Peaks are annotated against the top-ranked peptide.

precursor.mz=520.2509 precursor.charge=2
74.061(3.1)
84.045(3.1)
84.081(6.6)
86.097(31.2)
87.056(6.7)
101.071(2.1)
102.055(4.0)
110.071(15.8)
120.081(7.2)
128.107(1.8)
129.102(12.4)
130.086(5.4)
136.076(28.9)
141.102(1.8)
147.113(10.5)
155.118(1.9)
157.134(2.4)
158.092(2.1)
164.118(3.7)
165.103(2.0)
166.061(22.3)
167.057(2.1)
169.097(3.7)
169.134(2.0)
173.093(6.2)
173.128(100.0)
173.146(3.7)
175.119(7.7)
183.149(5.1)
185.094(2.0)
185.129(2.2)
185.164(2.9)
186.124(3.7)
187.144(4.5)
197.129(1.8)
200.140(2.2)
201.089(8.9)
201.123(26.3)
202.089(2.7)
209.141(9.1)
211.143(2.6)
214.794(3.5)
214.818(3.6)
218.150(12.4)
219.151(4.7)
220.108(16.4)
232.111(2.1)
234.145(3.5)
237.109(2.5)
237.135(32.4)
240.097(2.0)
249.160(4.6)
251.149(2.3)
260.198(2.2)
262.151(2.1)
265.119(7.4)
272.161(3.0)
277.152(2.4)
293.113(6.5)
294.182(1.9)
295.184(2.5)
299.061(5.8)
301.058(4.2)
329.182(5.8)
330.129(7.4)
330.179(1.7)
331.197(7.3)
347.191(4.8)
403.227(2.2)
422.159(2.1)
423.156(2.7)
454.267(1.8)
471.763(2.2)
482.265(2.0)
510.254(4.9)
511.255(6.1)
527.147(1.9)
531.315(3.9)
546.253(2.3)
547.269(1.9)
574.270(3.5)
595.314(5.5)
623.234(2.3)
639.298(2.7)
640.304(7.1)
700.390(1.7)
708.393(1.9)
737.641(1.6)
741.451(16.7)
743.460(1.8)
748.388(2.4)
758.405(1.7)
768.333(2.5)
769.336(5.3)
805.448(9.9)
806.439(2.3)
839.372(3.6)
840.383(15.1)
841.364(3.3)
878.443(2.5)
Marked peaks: 173.128 a2, 86.097 immonium L/I, 136.076 immonium Y, 201.123 b2, 129.102 y1-H2O, 218.150 y2, 147.113 y1, 330.129 int(AEE), 84.081 immonium K-NH3, 329.182 y3-H2O, 130.086 y1-NH3, 510.254 y4, 347.191 y3, 102.055 immonium E, 839.372 y7, 84.045 immonium E-H2O, 272.161 b3, 639.298 y5, 768.333 y6, 200.140 y2-H2O
Assignment: SLAEEYEAK, 0.99
Modified residues: none | Formula: C45H70N10O18 | Error: +0.3 ppm | Explained intensity: 42% | Cleavages seen: 7 of 8 | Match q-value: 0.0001 | Source protein: Cone cGMP-specific 3',5'-cyclic phosphodiesterase subunit alpha' (Pde6c, Q91ZQ1) | Position in protein: 814-822

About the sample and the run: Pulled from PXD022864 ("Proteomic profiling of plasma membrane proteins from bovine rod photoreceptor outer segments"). Species listed for the study: Bos taurus and Mus musculus. The sample: material: retina serial section; section number: 3. Proteolytic enzyme: trypsin. Fragmentation by HCD; spectra measured on Q Exactive HF.